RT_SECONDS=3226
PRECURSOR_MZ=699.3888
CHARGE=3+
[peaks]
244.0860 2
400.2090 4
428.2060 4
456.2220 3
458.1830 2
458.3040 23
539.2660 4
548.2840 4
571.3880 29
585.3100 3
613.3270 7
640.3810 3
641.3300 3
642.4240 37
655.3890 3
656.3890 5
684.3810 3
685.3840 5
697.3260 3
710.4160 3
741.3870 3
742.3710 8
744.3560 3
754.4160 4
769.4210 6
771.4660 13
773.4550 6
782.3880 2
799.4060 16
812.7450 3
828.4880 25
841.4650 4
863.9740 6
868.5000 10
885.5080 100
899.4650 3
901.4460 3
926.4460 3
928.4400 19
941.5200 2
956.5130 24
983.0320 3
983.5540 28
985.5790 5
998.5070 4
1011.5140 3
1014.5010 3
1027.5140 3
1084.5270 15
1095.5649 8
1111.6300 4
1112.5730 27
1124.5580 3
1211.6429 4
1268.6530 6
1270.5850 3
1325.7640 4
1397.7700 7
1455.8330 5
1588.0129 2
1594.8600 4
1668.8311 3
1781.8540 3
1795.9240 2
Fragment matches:
458.3040 → y4
571.3880 → y5 +L
642.4240 → y6 +A
771.4660 → y7 +E
828.4880 → y8 +G
885.5080 → y9 +G
956.5130 → y18++
655.3890 → b6
769.4210 → b7 +N
868.5000 → b8 +V
1112.5730 → b10 +DE
1211.6429 → b11 +V
1268.6530 → b12 +G
983.0320 → b19++
428.2060 → internal-VNVD
458.1830 → internal-NVDE
Candidates, best first:
  ALWGKVNVDEVGGEALGRLL [secure, 99%]
Modifications: none | Chemical formula: C94H154N26O28 | Calculated monoisotopic mass: 2095.1426 Da | Precursor error: +0.9 ppm | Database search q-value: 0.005 | From protein: Hemoglobin subunit beta (HBB, P68871) | Location: 14-33 | Taxon: Homo sapiens | Neutral mass: 2095.145 Da | Order not fixed by the main ion series: A1-L2, W3-V6, D9-E10, G17-L19

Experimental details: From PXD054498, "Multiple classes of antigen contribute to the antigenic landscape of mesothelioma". The sample was sourced from Homo sapiens. The sample: material: pleural effusion cells; clinical group: epithelioid malignant pleural mesothelioma; extract: HLA class I peptides (W6/32 immunoprecipitation). Enzyme: none (no digestion step). For these measurements the instrument was Bruker Daltonics timsTOF series.